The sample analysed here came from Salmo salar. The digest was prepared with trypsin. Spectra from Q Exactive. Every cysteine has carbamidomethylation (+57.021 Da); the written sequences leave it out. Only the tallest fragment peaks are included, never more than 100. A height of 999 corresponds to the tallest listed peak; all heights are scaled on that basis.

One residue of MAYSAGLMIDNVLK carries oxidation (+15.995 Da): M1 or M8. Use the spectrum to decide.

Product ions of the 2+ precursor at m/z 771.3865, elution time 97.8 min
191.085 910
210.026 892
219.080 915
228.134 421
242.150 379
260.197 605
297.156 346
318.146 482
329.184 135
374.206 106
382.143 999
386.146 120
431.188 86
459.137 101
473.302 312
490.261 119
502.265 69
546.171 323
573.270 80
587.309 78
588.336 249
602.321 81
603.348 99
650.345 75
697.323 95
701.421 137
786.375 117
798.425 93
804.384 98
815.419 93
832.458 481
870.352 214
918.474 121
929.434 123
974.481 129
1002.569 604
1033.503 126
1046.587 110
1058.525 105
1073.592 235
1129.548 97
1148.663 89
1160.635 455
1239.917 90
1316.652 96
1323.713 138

The modification is located at M1, i.e. M(+15.99)AYSAGLMIDNVLK. Agreement with b2 at 219.080, b3 at 382.143 and y9 at 1002.569 is found for M1 but not for M8.

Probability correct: 0.99
Fragment annotation: b3 (382.143), b2 (219.080), a2 (191.085), y2 (260.197), y9 (1002.569), b3-CH4SO (318.146), y7 (832.458), y11 (1160.635), internal-AGL (242.150), y4 (473.302), y5 (588.336), y10 (1073.592), y12 (1323.713), y6 (701.421), internal-SAGL (329.184)